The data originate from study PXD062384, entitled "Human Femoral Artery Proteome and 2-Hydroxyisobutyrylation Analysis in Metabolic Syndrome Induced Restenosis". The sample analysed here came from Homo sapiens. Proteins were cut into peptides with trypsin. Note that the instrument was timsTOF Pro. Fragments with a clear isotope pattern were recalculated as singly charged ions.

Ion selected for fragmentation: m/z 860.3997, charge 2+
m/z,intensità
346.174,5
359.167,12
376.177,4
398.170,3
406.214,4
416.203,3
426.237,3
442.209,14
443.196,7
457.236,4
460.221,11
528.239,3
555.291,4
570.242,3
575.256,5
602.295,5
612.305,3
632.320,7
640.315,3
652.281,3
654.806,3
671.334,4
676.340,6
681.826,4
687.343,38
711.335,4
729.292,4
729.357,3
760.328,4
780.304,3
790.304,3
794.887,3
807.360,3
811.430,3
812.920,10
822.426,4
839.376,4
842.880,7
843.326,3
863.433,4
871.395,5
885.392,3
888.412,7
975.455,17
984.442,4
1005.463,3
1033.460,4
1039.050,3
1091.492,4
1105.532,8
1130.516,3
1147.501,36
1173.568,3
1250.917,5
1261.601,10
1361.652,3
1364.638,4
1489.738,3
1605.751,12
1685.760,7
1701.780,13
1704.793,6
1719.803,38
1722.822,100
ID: NPFTLGDSSNPGQTER
Estimated confidence: firm, 99%
Other candidates: -
Modifications: none
Calculated monoisotopic mass: 1718.7860 Da
Error: -0.7 ppm
Bond coverage: 8 of 15
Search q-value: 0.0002
Protein match: Zinc finger protein ZPR1 (ZPR1, O75312)
Residues whose order the peaks leave open: P2-F3, G6-D7, S9-N10, G12-R16
Peak assignments: internal-PFT = 346.174, b3 = 359.167, b4-H2O = 442.209, b4-NH3 = 443.196, b4 = 460.221, b5-H2O = 555.291, y6 = 687.343, y8-NH3 = 871.395, y8 = 888.412, y9 = 975.455, a10 = 1005.463, b10 = 1033.460, b11 = 1130.516, y11 = 1147.501, y15 = 1605.751, precursor = 1719.803